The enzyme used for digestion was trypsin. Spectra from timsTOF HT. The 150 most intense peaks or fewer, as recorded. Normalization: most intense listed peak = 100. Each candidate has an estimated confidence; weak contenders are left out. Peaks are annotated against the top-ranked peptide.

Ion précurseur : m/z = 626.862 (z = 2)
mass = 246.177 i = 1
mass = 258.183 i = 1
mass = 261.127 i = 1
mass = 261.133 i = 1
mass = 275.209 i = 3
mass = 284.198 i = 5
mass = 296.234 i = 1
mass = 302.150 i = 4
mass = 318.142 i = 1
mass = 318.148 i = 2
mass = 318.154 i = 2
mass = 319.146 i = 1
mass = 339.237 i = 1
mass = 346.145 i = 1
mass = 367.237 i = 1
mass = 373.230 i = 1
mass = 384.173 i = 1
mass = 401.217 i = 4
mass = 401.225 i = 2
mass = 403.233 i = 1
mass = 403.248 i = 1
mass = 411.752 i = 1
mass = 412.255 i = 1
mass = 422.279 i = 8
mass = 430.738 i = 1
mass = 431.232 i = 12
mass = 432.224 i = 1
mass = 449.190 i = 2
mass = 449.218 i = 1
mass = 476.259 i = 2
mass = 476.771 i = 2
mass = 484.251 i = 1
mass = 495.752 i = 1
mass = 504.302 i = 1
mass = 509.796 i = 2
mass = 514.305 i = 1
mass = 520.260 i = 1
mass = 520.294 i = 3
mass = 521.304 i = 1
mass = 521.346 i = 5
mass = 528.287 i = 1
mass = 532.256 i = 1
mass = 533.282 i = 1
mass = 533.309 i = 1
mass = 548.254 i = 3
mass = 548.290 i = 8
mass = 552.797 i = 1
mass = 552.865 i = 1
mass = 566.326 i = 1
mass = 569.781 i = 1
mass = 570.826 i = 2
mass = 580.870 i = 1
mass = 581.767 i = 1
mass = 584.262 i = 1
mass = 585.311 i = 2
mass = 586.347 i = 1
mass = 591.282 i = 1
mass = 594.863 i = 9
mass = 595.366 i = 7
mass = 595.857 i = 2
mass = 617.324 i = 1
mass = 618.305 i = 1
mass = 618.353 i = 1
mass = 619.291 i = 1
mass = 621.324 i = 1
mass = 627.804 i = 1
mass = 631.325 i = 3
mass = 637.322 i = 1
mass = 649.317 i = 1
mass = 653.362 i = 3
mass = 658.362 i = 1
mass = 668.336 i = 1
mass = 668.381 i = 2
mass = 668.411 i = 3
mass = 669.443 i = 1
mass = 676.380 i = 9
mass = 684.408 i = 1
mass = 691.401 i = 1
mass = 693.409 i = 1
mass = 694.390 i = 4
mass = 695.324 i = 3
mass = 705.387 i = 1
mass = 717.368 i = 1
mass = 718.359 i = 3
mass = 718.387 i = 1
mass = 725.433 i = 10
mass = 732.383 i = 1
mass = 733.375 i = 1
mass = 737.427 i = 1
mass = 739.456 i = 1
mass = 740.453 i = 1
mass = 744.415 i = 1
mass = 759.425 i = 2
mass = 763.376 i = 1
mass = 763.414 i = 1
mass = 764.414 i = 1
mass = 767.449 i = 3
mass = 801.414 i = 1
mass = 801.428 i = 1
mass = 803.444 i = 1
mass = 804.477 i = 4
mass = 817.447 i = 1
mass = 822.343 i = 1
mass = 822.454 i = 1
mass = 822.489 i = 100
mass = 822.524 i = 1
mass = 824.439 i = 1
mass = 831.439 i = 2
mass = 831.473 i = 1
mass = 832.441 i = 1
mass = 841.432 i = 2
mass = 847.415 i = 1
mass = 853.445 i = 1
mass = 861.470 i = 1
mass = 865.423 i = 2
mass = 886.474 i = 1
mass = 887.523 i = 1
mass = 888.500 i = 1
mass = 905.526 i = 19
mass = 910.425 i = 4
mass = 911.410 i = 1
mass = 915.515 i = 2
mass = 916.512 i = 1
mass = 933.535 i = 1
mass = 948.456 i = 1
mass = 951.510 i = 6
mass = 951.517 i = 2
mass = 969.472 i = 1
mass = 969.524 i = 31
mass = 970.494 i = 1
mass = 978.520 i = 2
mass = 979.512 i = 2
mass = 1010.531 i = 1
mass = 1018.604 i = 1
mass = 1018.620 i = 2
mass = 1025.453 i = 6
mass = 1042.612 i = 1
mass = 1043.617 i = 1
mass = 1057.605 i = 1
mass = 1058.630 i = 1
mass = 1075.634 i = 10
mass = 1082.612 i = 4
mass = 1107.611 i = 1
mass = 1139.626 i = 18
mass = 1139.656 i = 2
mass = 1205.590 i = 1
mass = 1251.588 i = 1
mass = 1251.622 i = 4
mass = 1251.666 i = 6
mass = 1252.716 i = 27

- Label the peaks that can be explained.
  y2 at 275.209; y3 at 422.279; y4 at 521.346; y5 at 668.411; y6 at 725.433; y7 at 822.489; y7^2+ at 411.752; y8 at 969.524; y9 at 1082.612; y10 at 1139.626; b3 at 284.198; b4 at 431.232; b5 at 528.287; b6 at 585.311; b7 at 732.383; b8 at 831.439; b9 at 978.520; y2-17 at 258.183; y7-17^2+ at 403.233; y8-64 at 905.526; y9-64 at 1018.604; y10-64 at 1075.634; b4-64 at 367.237; b7-64 at 668.381; b8-64 at 767.449; b10-64 at 1042.612; a8 at 803.444; prec-64^2+ at 594.863; prec-17^2+ at 618.353; prec at 1252.716; IM(+15.99) internal at 261.127; PGF internal at 302.150; GIM(+15.99) internal at 318.148; PGFV internal at 401.217; PGFVF internal at 548.290; PGFVFK internal at 676.380; y7^2+ isotope at 412.255; prec-64^2+ isotope at 595.366; b8 isotope at 832.441; b10-64 isotope at 1043.617

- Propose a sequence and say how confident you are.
  IGIM(+15.99)PGFVFKK, confident

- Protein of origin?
  Succinate--CoA ligase [ADP-forming] subunit alpha (sucD, A0A3M7LBH3), residues 135 to 145.

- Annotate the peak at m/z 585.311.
  m/z 585.311 is labelled b6, which refers to the first 6 residues (IGIMPG), charge 1+.

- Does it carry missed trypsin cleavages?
  Cleavage was missed after K10, for a total of 1.